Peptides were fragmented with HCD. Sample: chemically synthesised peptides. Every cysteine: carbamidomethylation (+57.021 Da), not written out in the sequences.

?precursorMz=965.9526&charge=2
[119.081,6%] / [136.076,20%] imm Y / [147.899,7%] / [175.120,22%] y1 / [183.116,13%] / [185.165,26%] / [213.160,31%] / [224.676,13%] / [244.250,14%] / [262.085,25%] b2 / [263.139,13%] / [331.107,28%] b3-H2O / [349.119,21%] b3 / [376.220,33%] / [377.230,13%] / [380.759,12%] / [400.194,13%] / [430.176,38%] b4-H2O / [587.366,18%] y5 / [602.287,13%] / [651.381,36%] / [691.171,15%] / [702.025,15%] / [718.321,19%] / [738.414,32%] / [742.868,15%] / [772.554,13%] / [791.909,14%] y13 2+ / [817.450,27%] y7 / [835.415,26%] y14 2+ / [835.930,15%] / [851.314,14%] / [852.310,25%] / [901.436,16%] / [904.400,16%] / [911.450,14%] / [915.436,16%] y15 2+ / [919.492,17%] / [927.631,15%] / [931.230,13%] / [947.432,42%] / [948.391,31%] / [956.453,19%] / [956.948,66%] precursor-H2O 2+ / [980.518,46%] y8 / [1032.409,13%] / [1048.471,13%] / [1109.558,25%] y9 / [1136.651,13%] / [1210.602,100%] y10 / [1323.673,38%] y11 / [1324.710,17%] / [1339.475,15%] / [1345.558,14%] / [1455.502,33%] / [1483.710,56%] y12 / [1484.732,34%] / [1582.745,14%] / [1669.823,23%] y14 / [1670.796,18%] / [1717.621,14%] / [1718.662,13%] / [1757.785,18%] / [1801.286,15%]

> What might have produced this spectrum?
TCSVCITEYTEGNKLR (99%)

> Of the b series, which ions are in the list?
b2 and b3.